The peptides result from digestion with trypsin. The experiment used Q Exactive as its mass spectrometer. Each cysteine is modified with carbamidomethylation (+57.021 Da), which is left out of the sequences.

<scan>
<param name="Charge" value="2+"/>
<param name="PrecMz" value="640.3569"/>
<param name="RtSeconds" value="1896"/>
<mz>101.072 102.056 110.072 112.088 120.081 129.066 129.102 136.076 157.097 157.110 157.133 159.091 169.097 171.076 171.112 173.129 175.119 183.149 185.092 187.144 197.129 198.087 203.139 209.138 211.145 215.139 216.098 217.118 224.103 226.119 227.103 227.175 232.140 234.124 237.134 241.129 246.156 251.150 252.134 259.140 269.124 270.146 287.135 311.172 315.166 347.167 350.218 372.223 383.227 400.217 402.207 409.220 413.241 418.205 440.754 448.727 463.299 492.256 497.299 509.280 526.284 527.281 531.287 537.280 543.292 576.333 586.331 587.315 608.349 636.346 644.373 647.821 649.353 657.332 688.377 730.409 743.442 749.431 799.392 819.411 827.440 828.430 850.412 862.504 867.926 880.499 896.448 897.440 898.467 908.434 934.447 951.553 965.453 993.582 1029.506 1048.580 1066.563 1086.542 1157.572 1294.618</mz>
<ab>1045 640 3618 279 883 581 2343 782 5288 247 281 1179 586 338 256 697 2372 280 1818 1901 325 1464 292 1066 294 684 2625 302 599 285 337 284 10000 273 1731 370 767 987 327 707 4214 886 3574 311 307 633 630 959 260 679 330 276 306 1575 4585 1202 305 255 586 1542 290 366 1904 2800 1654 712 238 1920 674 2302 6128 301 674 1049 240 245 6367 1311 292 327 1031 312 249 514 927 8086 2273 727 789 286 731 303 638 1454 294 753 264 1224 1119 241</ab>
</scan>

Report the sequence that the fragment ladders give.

With m/z 640.3569 and charge 2+, the precursor has a neutral mass of 1278.699 Da.

We read the y series from the C-terminus, starting from water plus a proton (19.018):
y1 175.119: +156.101 = R
y2 232.140: +57.021 = G
y3 347.167: +115.027 = D
y4 418.205: +71.038 = A
y5 531.287: +113.082 = L/I
y6 644.373: +113.086 = L/I
y7 743.442: +99.069 = V
y8 880.499: +137.057 = H
y9 993.582: +113.083 = L/I
Difference between MH+ and the last y ion: 286.12 = residues left unassigned

b ions read from the N-terminal end; the starting point is a proton (1.007):
b(n) 129.066: +128.059 = a gap, perhaps Q, or A + G
b(n) 216.098: +87.032 = S
b(n) 287.135: +71.037 = A
b(n) 400.217: +113.082 = L/I
b(n) 537.280: +137.063 = H
b(n) 636.346: +99.066 = V
b(n) 749.431: +113.085 = L/I
b(n) 1048.580: +299.149 = a gap, perhaps L/I + W
Interval from the last b ion to the full peptide (MH+ less H2O): 213.12 = a gap, perhaps G + R, or N + V

So far the sequence reads (128.059 Da)SALHVLLADGR, with masses in place of the unread parts. Mass does not tell L from I, so L stands for either.

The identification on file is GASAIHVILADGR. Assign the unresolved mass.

Gap 128.059 -> GA (128.059)
Peptide mass: 1278.704 Da (calculated).

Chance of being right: 0.99
Ions assigned: 232.140 (y2); 880.499 (y8); 743.442 (y7); 644.373 (y6); 440.754 (y8^2+); 269.124 (b4-H2O); 110.072 (imm(H)); 287.135 (b4); 537.280 (b6); 216.098 (b3); 175.119 (y1); 636.346 (b7); 531.287 (y5); 237.134 (int(HV)); 418.205 (y4); 509.280 (a6); 198.087 (b3-H2O); 993.582 (y9); 749.431 (b8); 209.138 (int(HV-CO)); 101.072 (a2); 251.150 (int(IH)); 372.223 (y7^2+); 1048.580 (b11); 576.333 (y11^2+); 259.140 (a4); 400.217 (b5); 608.349 (a7); 347.167 (y3); 350.218 (int(IHV)); 497.299 (y9^2+); 129.066 (b2); 413.241 (int(ILAD)); 463.299 (int(IHVI)); 227.175 (int(IL)); 112.088 (imm(R-NH3)); 409.220 (int(SAIH)); 157.110 (y1-H2O)